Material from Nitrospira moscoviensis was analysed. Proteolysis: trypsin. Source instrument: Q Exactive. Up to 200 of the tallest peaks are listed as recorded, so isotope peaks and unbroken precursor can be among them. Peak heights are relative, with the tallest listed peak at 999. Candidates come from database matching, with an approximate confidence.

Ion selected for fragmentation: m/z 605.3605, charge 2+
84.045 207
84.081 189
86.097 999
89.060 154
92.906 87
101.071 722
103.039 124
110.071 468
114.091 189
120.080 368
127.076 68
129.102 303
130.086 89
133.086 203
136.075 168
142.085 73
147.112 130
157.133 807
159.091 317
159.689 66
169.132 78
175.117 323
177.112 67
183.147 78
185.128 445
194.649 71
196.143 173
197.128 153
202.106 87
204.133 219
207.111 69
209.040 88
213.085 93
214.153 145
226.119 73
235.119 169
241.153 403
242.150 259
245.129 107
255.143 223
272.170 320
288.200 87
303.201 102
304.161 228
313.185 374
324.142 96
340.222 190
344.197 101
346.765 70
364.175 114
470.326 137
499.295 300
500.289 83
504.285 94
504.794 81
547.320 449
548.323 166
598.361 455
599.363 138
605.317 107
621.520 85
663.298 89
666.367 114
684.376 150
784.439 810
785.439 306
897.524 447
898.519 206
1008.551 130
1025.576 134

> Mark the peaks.
y(1) at 175.12, y(2) at 272.17, y(4) at 499.30, y(5) at 598.36, y(6) at 784.44, y(7) at 897.52, y(8) at 1025.58, b(2) at 185.13, b(3) at 313.19, y(2)-NH3 at 255.14, y(8)-NH3 at 1008.55, a(2) at 157.13, IQ-CO internal at 214.15, IQ internal at 242.15, immonium Q-NH3 at 84.05, immonium L/I at 86.10, immonium Q at 101.07, immonium W at 159.09, y(5) isotope at 599.36, y(6) isotope at 785.44

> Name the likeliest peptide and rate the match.
AIQLWVNLPR (90%)

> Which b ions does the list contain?
b2 and b3.

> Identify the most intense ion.
The peak at m/z 86.097 belongs to immonium L/I, i.e. the immonium ion of leucine or isoleucine.

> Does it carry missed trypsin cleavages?
There are none.